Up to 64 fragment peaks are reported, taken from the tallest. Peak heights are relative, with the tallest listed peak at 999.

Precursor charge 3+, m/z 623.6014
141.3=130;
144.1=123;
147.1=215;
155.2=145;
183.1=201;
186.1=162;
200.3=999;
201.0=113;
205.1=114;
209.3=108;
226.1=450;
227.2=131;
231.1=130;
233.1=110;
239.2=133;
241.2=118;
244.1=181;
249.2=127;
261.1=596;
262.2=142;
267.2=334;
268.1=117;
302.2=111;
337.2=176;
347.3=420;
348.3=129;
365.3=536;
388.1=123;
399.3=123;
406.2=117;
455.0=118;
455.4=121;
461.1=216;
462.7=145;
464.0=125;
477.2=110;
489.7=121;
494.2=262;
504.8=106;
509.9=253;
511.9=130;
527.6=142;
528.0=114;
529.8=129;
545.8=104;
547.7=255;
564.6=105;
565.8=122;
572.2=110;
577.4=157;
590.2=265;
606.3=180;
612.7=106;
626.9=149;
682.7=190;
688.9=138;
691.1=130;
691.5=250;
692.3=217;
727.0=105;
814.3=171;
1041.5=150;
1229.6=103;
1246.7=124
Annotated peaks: 147.1: y1+, 261.1: y2+, 461.1: y4+, 231.1: y4++, 590.2: y5+, 691.5: y6+, 529.8: y9++, 365.3: b3+, 183.1: b3++, 494.2: b4+, 406.2: b7++, 1041.5: b9+, 244.1: y2-NH3+, 477.2: b4-NH3+, 606.3: b5-NH3+, 200.3: a2+, 337.2: a3+
Interpretation: NIHEESTDDHTEAENK
Probability: 99%
Also possible: none
Precursor error: +0.2 ppm
Matched intensity: 40%
Backbone bonds with an ion: 9 of 15
Protein: Aminoacyl tRNA synthase complex-interacting multifunctional protein 2 isoform X1 (409404, A0A7M7R5T1)
Organism: Apis mellifera
Stretches of unproven order: N1-H3, E5-T7, A13-E14

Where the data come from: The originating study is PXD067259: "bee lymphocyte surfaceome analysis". The sample under study is from Apis mellifera. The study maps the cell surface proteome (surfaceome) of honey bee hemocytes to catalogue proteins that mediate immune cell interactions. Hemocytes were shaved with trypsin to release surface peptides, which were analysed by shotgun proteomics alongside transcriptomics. Conditions of this sample: material: hemocytes; extract: cell-surface tryptic shaving peptides. Proteolytic enzyme: trypsin. The peptide ions were fragmented by HCD; the mass spectrometer was Orbitrap Exploris 240. The fragment scans are low resolution (about ±0.5 m/z).